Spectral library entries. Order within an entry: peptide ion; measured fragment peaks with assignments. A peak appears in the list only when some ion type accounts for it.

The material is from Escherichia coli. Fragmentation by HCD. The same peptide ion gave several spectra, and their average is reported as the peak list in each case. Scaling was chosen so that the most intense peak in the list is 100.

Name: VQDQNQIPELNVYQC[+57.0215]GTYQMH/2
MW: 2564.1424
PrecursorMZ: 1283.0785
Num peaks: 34
211.11 11 b2-NH3
227.10 21 int(PE)
228.13 41 b2
287.12 21 y2
292.13 16 int(YQ)
343.16 21 b3
356.19 18 int(NQI)
358.14 19 int(DQN)
371.17 15 int(QNQ)
372.15 16 int(QDQ)
398.15 13 y3-NH3
415.18 11 y3
454.23 21 int(PELN)
471.22 17 b4
553.30 22 int(PELNV)
568.24 19 b5-NH3
578.24 14 y4
585.26 30 b5
695.31 8 b6-H2O
696.30 34 b6-NH3
713.32 39 b6
716.36 9 int(PELNVY)
736.31 19 y6
808.39 11 b7-H2O
809.38 24 b7-NH3
826.41 26 b7
896.34 29 y7
1007.37 22 y8-NH3
1024.40 8 y8
1187.46 29 y9
1286.53 10 y10
1400.57 15 y11
1722.73 17 y14-NH3
1739.75 100 y14
Reliability: 99%

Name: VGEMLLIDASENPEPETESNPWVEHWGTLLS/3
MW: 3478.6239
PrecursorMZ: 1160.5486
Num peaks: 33
286.14 25 b3
310.14 16 int(PET-H2O)
318.11 22 int(GEM)
328.15 21 int(PET)
358.22 11 int(MLL)
374.18 12 int(EML)
417.18 13 b4
431.20 32 int(GEML)
502.27 11 a5
530.27 38 b5
615.35 15 a6
625.32 15 b6-H2O
643.35 79 b6
756.44 49 b7
813.42 34 y7
835.40 13 int(PWVEHW)
853.46 14 b8-H2O
871.45 26 b8
942.48 51 b9
991.47 23 y17^2+
1041.53 28 y9
1140.55 17 b11-H2O
1227.60 23 y10
1254.61 19 b12-H2O
1272.63 38 b12
1306.63 18 y11-H2O
1307.62 19 y11-H2O iso1
1324.67 100 y11
1438.70 21 y12
1498.70 20 b14
1525.74 20 y13
1981.94 38 y17
1982.91 52 y17 iso1
Reliability: 99%

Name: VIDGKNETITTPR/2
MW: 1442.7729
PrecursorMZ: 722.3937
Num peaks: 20
175.12 20 y1
185.17 78 a2
186.12 26 int(GK)
213.16 25 b2
255.15 13 y2-NH3
272.17 26 y2
301.15 16 int(DGK)
373.22 16 y3
474.27 27 y4
558.81 38 y10^2+
587.35 18 y5
607.81 13 y11-NH3^2+
616.32 51 y11^2+
672.86 24 y12^2+
688.40 31 y6
713.88 33 parent-NH3^2+
817.44 36 y7
931.49 100 y8
1116.60 23 y10
1231.63 58 y11
Reliability: 99%

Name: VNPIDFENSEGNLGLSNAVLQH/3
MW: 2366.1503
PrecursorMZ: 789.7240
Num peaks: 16
197.09 21 b2-NH3
214.12 77 b2
240.13 22 y4-NH3^2+
266.13 20 y2-H2O
267.11 36 y2-NH3
284.14 25 y2
311.17 27 b3
397.22 74 y3
496.29 31 y4
539.28 20 b5
567.33 23 y5
681.37 32 y6
682.38 27 y6 iso1
768.40 81 y7
881.49 20 y8
938.51 100 y9
Reliability: 99%